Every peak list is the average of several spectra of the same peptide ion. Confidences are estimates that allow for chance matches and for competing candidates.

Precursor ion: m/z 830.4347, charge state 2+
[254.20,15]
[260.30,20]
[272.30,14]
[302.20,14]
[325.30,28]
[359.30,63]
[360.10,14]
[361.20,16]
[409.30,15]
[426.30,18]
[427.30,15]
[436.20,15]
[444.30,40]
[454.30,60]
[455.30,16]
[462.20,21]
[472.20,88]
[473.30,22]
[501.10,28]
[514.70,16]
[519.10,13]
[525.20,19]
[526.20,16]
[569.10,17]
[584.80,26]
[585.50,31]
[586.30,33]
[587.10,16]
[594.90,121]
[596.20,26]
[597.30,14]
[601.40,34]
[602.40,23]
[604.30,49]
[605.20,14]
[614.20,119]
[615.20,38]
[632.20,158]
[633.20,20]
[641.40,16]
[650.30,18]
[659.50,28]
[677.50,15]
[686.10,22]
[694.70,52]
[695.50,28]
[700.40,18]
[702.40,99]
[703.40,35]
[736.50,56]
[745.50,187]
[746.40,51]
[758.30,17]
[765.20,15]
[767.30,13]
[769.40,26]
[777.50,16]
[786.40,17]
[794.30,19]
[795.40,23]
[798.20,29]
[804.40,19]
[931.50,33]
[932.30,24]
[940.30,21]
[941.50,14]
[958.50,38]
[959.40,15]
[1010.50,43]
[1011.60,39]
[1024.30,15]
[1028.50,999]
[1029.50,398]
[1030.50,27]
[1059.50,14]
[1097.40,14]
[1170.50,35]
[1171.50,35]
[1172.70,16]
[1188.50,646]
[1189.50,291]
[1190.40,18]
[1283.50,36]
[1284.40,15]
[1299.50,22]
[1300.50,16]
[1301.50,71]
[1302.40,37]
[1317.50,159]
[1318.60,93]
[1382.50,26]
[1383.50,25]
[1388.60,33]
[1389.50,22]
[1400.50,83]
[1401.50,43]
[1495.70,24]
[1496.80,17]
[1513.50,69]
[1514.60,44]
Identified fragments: 359.30 = y3 +VLK, 601.40 = y5 +EI, 702.40 = y6 +T, 931.50 = y8 +TQ, 1028.50 = y9 +P, 1188.50 = y10 +C(+57.02), 594.90 = y10^2, 1317.50 = y11 +E, 1388.60 = y12 +A, 745.50 = y13^2 +T, 632.20 = b6, 958.50 = b9 +PTQ, 1301.50 = b12 +TEI, 1400.50 = b13 +V, 1513.50 = b14 +L, 1010.50 = y9-18, 1299.50 = y11-18, 614.20 = b6-18, 940.30 = b9-18, 1283.50 = b12-18, 1382.50 = b13-18, 1495.70 = b14-18, 444.30 = a5, 604.30 = a6, 472.20 = y4 or b5, 360.10 = y3 iso1, 615.20 = b6-18 iso1, 633.20 = b6 iso1, 703.40 = y6 iso1, 959.40 = b9 iso1, 1029.50 = y9 iso1, 1189.50 = y10 iso1, 1302.40 = b12 iso1, 1318.60 = y11 iso1, 1389.50 = y12 iso1, 1401.50 = b13 iso1, 1496.80 = b14-18 iso1, 1514.60 = b14 iso1
Leading candidate: GITAEC(+57.02)PTQTEIVLK (prob. 0.99)
PTMs: carbamidomethylation on C6
Elemental formula: C71H122N18O25S
Theoretical neutral mass: 1658.8549 Da
Intensity explained: 76%
Taxon: Escherichia coli
Order not fixed by the main ion series: G1-I2, T8-Q9, E11-I12

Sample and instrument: Taxonomy: Escherichia coli. Fragmentation | CID. MS2 resolution: low (0.5 m/z tolerance).